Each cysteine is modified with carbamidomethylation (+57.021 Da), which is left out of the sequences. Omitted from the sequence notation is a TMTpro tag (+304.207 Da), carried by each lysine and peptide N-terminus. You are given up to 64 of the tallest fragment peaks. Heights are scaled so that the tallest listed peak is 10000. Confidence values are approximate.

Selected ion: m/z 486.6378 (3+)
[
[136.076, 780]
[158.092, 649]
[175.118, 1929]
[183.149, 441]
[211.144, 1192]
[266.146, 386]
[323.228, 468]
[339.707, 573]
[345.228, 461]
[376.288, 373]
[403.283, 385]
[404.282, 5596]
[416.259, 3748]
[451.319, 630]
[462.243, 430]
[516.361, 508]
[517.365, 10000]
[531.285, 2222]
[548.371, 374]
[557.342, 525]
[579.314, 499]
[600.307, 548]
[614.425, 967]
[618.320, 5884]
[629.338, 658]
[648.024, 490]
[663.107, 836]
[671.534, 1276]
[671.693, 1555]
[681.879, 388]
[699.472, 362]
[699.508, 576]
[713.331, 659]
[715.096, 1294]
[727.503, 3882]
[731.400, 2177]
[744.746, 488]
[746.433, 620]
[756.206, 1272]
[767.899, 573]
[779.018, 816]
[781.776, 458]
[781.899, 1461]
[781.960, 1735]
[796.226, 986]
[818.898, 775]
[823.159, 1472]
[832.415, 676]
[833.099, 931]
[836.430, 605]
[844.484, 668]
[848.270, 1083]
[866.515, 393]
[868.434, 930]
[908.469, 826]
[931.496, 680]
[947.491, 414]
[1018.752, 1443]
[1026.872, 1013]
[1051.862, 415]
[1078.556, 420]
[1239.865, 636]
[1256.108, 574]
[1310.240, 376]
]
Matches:
* VIPLISDAGLR: 0.99
Calculated monoisotopic mass: 1456.8938 Da
Precursor mass error: -1.5 ppm
Share of listed intensity explained: 55%
Protein: LETM1 domain-containing protein 1 (LETMD1, Q6P1Q0)
Neutral mass: 1456.892 Da
Stretches of unproven order: G9-L10
Fragment ions: 175.118 -> y1 | 345.228 -> y3 | 416.259 -> y4 | 531.285 -> y5 | 266.146 -> y5++ | 618.320 -> y6 | 731.400 -> y7 | 844.484 -> y8 | 404.282 -> b1 | 517.365 -> b2 | 614.425 -> b3 | 727.503 -> b4 | 158.092 -> y1-NH3 | 600.307 -> y6-H2O | 376.288 -> a1 | 699.508 -> a4 | 183.149 -> int. IP-CO | 211.144 -> int. IP

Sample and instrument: The sample derives from Homo sapiens. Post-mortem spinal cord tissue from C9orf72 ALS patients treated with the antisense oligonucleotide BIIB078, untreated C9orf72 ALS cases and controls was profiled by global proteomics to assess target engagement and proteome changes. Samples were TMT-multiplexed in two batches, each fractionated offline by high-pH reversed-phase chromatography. The protease used was trypsin. Acquired on Orbitrap Astral with HCD.